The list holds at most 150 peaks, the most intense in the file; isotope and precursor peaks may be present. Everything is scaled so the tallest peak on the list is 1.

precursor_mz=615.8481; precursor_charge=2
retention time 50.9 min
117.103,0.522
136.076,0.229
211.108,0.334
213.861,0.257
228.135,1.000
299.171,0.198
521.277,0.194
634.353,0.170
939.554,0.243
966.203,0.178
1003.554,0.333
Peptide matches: {"VQAAGAVIGAVM[Oxidation]K": "90%"}
Modifications: oxidation on M12
Formula: C53H95N15O16S
Calculated monoisotopic mass: 1229.6802 Da
Precursor error: +1.2 ppm
Matched intensity: 68%
Bonds covered: 4 of 12
Observed mass: 1229.682 Da
Residues whose order the peaks leave open: V1-Q2, A4-V7, G9-K13
Assigned peaks:
211.108,b(2)-17
228.135,b(2)
299.171,b(3)
521.277,y(5)
634.353,y(6)
939.554,y(11)-64
1003.554,y(11)

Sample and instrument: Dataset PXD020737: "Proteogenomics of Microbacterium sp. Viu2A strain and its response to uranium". The analysed material came from Microbacterium sp. For digestion, trypsin was used. Tandem mass spectra were obtained on Q Exactive HF.